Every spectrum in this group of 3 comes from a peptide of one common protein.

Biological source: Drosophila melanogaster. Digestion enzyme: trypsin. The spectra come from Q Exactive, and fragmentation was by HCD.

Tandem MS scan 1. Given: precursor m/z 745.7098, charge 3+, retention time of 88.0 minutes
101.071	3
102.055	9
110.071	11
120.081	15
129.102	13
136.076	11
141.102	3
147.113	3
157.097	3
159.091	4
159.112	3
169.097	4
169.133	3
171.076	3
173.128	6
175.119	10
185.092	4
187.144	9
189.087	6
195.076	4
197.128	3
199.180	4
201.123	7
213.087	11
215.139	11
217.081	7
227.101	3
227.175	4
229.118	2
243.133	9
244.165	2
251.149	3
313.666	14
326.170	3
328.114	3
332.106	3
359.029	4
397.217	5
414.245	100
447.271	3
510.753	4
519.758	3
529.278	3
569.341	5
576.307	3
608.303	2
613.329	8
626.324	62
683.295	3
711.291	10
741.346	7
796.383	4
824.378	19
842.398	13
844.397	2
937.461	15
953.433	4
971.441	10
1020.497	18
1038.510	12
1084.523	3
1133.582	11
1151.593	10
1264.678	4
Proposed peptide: SEDLEHLITLLETDPDPAAR [99%]
Fragment assignments:
mz,ion
102.06,Imm-E
110.07,Imm-H
141.10,PA-28 internal
169.10,PA internal
175.12,y1
185.09,DP-28 internal
187.14,IT-28 internal
189.09,a2
197.13,IT-18 internal
199.18,LI-28 internal
201.12,DL-28 internal
213.09,DP internal
215.14,IT internal
217.08,b2
227.18,LI internal
229.12,DL internal
243.13,LE internal
251.15,HL internal
313.67,y6(2+)
328.11,DPD internal
332.11,b3
397.22,y4-17
414.25,y4
510.75,b9-18(2+)
519.76,b9(2+)
626.32,y6
683.30,a6
711.29,b6
741.35,y7
796.38,a7
824.38,b7
842.40,y8
937.46,b8
953.43,y9-18
971.44,y9
1020.50,b9-18
1038.51,b9
1084.52,y10
1133.58,b10-18
1151.59,b10
1264.68,b11

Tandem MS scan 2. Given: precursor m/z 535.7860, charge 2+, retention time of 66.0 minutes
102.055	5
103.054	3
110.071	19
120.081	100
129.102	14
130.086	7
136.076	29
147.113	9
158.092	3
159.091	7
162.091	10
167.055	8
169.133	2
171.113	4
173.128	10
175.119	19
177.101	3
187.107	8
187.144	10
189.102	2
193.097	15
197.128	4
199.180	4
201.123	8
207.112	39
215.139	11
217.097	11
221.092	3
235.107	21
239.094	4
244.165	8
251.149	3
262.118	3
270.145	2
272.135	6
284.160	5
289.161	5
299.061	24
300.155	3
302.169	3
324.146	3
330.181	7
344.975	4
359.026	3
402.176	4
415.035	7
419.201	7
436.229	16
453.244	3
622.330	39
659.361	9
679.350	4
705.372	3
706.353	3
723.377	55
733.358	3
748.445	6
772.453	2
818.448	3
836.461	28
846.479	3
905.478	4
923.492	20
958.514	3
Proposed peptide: FSLTSVFNR [99%]
Fragment assignments:
mz,ion
120.08,Imm-F
158.09,y1-17
173.13,SL-28 internal
175.12,y1
187.11,SV internal
187.14,LT-28 internal
197.13,LT-18 internal
201.12,SL internal
207.11,a2
215.14,LT internal
217.10,b2-18
235.11,b2
262.12,FN internal
272.14,y2-17
284.16,SLT-18 internal
289.16,y2
302.17,SLT internal
330.18,b3-18
419.20,y3-17
436.23,y3
453.24,y8-18(2+)
622.33,y5
705.37,y6-18
706.35,y6-17
723.38,y6
818.45,y7-18
836.46,y7
905.48,y8-18
923.49,y8

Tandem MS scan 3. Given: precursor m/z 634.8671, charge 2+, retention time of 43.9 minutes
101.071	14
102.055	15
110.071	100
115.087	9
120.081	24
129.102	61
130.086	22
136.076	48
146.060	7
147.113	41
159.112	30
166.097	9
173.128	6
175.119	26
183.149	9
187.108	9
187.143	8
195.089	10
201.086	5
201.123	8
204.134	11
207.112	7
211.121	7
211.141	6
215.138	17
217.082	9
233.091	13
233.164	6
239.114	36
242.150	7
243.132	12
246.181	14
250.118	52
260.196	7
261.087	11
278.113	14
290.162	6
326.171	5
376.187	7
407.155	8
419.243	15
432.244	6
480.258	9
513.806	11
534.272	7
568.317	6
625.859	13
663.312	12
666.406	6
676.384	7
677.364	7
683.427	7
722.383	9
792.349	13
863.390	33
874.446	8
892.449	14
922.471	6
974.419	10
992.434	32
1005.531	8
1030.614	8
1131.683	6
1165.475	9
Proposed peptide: HTLQIESTLVK [99%]
Fragment assignments:
mz,ion
101.07,Imm-Q
102.06,Imm-E
110.07,Imm-H
129.10,y1-18
130.09,y1-17
147.11,y1
211.12,a2
239.11,b2
246.18,y2
480.26,b4
625.86,precursor-18(2+)
676.38,y6
722.38,b6
892.45,b8-18
1005.53,b9-18
1030.61,y9

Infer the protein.
Transcription initiation factor TFIID subunit 2 (Taf2, Q24325).

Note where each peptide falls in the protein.
FSLTSVFNR (534-542), HTLQIESTLVK (581-591), SEDLEHLITLLETDPDPAAR (909-928).

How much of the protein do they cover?
40/1221 residues (3%).